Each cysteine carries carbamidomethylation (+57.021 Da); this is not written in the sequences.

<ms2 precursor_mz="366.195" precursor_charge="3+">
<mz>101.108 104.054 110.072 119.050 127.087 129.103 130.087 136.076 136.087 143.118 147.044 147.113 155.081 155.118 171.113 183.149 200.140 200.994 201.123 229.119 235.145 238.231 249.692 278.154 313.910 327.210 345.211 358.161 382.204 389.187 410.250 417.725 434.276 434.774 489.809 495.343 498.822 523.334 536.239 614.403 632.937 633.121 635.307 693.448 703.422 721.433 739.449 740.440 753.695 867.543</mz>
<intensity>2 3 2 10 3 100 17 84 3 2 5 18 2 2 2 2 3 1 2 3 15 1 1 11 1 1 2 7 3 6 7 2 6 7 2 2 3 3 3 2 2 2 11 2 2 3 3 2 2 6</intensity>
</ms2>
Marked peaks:
101.108  immonium K
104.054  immonium M
129.103  y1-H2O
130.087  y1-NH3
136.076  immonium Y
143.118  int VA-CO
147.113  y1
171.113  int VA
200.140  int AK
201.123  int VE-CO
229.119  int VE
235.145  a2
278.154  y2
358.161  int VEE
382.204  y6^2
389.187  y3-H2O
417.725  y7^2
536.239  y4
635.307  y5
Shortlist:
* YVAKVEEMK, 0.99
Matched intensity: 76%
Bonds covered: 6 of 8
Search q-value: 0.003
Protein match: ACB domain-containing protein (NCU06346, Q7S9W0)
Precursor neutral mass: 1095.563 Da
Order not fixed by the main ion series: Y1-V2

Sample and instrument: The specimen is from Neurospora crassa. Cleaved with trypsin. Spectra were acquired on Q Exactive.